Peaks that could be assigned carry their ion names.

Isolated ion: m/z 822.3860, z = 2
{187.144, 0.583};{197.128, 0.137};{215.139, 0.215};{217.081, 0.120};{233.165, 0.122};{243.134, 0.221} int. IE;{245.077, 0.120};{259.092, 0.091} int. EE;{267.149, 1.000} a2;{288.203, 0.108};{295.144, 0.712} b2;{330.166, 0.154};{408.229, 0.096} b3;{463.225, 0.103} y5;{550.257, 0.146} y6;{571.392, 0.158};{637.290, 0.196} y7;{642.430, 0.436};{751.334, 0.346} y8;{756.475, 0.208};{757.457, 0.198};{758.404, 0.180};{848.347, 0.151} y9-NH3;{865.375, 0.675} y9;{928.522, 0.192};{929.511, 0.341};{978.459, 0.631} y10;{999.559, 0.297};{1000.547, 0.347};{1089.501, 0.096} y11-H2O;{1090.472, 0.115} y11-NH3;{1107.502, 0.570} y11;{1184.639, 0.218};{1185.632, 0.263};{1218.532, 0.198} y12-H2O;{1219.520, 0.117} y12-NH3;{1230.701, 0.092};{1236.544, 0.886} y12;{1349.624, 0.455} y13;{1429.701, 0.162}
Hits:
#1 FFIEELNNSSSGSGR, 0.99
Monoisotopic mass: 1642.7587 Da | Intensity explained: 59% | Protein match: YicC family protein (CT0246, Q8KFS6)
Likely also present: TLDEGQAGDNAGLLLR (2+, m/z 821.92): b2 (215.139), y2 (288.203), b3 (330.166), y5 (571.392), y6 (642.430), y7 (756.475), y9 (928.522), y10 (999.559), y12 (1184.639)

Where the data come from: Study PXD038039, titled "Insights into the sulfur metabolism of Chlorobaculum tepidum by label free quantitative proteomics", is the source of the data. Sample: Chlorobaculum tepidum TLS. Label-free proteomics of the green sulfur bacterium Chlorobaculum tepidum at different metabolic states: sulfur production (10 h), start (20 h) and end (40 h) of sulfur consumption after incubation. Whole cell lysates and purified extracellular sulfur globules were analysed. Sample conditions: material: extracellular sulfur globules; time: 20 hours post incubation. Proteins were digested with trypsin. Fragmented by HCD.